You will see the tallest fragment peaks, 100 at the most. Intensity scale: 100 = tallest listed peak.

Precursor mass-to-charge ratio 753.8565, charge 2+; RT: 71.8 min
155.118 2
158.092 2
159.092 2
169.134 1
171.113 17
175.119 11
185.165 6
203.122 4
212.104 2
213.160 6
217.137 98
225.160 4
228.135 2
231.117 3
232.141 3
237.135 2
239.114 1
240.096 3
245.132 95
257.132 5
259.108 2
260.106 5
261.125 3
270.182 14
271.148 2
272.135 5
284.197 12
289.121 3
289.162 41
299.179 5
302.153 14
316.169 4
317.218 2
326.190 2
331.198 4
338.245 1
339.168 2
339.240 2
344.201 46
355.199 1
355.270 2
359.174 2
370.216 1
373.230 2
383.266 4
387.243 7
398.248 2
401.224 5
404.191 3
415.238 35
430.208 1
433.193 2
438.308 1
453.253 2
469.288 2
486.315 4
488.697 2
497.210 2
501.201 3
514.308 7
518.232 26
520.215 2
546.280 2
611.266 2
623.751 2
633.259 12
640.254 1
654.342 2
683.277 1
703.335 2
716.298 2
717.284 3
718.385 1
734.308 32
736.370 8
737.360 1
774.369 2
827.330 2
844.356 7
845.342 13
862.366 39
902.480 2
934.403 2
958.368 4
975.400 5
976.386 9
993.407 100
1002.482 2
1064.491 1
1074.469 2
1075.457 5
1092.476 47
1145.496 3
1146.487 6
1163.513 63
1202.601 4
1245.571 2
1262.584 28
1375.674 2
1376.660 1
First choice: MLVAVMQTDNDNR
Match confidence: confident
Modifications: none
Chemical formula: C60H103N19O22S2
Calculated mass: 1505.6966 Da
Mass error: +1.2 ppm
Matched intensity: 87%
Bonds covered: 12 of 12
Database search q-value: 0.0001
Neutral mass: 1505.698 Da
Stretches of unproven order: none
Fragment ions:
m/z 158.092: y1-NH3
m/z 171.113: int VA
m/z 175.119: y1
m/z 185.165: int LV-CO
m/z 203.122: int VM-CO
m/z 213.160: int LV
m/z 217.137: a2
m/z 231.117: int VM
m/z 245.132: b2
m/z 260.106: int MQ
m/z 270.182: int VAV
m/z 272.135: y2-NH3
m/z 284.197: int LVA
m/z 289.162: y2
m/z 302.153: int AVM
m/z 326.190: b3-H2O
m/z 344.201: b3
m/z 359.174: int VMQ
m/z 383.266: int LVAV
m/z 387.243: a4
m/z 401.224: int VAVM
m/z 404.191: y3
m/z 415.238: b4
m/z 486.315: a5
m/z 488.697: y8-NH3^2
m/z 497.210: y8^2
m/z 501.201: y4-NH3
m/z 514.308: b5
m/z 518.232: y4
m/z 633.259: y5
m/z 716.298: y6-H2O
m/z 717.284: y6-NH3
m/z 734.308: y6
m/z 844.356: y7-H2O
m/z 845.342: y7-NH3
m/z 862.366: y7
m/z 975.400: y8-H2O
m/z 976.386: y8-NH3
m/z 993.407: y8
m/z 1074.469: y9-H2O
m/z 1075.457: y9-NH3
m/z 1092.476: y9
m/z 1145.496: y10-H2O
m/z 1146.487: y10-NH3
m/z 1163.513: y10
m/z 1262.584: y11
m/z 1375.674: y12

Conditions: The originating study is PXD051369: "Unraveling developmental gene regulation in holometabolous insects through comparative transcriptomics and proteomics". Sample species: Bombyx mori. Experimental condition: material: whole animal; time: egg, freshly laid (white); stage: egg. Digestion: trypsin. Instrument = Orbitrap Exploris 480; fragmentation = HCD.